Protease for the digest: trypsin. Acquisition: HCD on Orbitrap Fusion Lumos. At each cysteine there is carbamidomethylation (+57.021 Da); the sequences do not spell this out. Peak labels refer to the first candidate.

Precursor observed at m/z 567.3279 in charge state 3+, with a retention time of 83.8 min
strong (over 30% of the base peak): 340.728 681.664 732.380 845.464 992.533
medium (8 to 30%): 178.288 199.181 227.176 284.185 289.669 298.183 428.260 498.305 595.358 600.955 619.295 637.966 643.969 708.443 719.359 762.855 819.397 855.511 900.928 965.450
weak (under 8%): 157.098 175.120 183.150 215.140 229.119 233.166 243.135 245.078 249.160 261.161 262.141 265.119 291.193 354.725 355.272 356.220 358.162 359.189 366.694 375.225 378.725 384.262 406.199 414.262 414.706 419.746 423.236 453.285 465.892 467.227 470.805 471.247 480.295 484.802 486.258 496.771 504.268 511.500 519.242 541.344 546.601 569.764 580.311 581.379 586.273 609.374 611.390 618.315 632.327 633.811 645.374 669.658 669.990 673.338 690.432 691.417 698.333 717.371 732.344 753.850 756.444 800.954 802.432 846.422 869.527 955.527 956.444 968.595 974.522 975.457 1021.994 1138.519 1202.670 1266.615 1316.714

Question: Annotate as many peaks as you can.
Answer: {"y2 +DK": 262.141, "y3 +I": 375.225, "y4 +E": 504.268, "y5 +D": 619.295, "y6 +L": 732.380, "y6(2+)": 366.694, "y7 +L": 845.464, "y7(2+)": 423.236, "y8 +F": 992.533, "y8(2+)": 496.771, "y10 +PL": 1202.670, "y11 +N": 1316.714, "y14(2+) +GVK": 800.954, "b2 +VG": 157.098, "b4 +VK": 384.262, "b5 +N": 498.305, "b6 +P": 595.358, "b6(2+)": 298.183, "b7 +L": 708.443, "b7(2+)": 354.725, "b8 +F": 855.511, "b8(2+)": 428.260, "b9 +L": 968.595, "b9(2+)": 484.802, "b10(2+) +L": 541.344, "y4-18": 486.258, "y8-18": 974.522, "b5-18": 480.295, "b6-17(2+)": 289.669, "b7-18": 690.432, "b7-17": 691.417, "b8-17(2+)": 419.746, "internal EI-28": 215.140, "internal LD": 229.119, "internal LF-28": 233.166, "internal EI": 243.135, "internal DE": 245.078, "internal LF": 261.161, "internal LDE": 358.162, "internal KNPL": 453.285, "internal LLDE": 471.247}

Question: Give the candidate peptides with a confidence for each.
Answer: VGVKNPLFLLDEIDK
Estimated confidence: secure
Next best: none
Likely co-fragmented peptide: LLLEYLEEKYEEHLYER, charge 4, m/z 568.04; its peaks: y1 175.120, b2 227.176, y3 467.227, y4 580.311, y5 717.371, y7 975.457, y8 1138.519, y9 1266.615